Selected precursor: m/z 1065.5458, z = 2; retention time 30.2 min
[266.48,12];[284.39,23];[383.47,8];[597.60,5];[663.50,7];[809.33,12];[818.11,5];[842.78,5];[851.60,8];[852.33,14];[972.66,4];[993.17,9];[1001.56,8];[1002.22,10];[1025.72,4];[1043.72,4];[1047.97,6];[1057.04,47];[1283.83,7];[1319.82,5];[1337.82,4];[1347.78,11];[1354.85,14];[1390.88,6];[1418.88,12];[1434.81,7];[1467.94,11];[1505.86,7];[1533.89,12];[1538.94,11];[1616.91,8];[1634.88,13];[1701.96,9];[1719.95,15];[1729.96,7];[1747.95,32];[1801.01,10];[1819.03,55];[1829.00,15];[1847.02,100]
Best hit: EAIDYALANDRDSVTLVHK (confidence 0.99)
Mods: none
Monoisotopic mass: 2129.0753 Da
Share of listed intensity explained: 80%
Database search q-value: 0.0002
Order taken from the database: E1-D4, N9-D12, H18-K19
Fragment matches:
1847.02 b17
1819.03 a17
1057.04 precursor-H2O²⁺
1747.95 b16
284.39 y2
1719.95 a16
1829.00 b17-H2O
1354.85 y12
1634.88 b15
1533.89 b14
1467.94 y13
1347.78 b12
1538.94 y14
1701.96 y15
851.60 y15²⁺
1616.91 b15-H2O
383.47 y3
1729.96 b16-H2O
1283.83 y11
663.50 b6
1505.86 a14
1434.81 b13
818.11 b15²⁺
842.78 y15-H2O²⁺
1319.82 a12
597.60 y5
1337.82 y12-NH3

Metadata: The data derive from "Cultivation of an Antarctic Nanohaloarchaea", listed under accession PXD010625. Recorded for this sample: run type: fraction series; organism: Candidatus Nanohaloarchaeum antarcticus with Halorubrum lacusprofundi (enrichment co-culture); material: cells (whole cell protein extract); extract: SDS-PAGE gel slice, in-gel trypsin digest; fraction: gel slice 52-95 kDa. Protein cleavage by trypsin. The experiment used Orbitrap Fusion Lumos as its mass spectrometer. Low-resolution MS/MS; allow 0.5 m/z on fragment masses.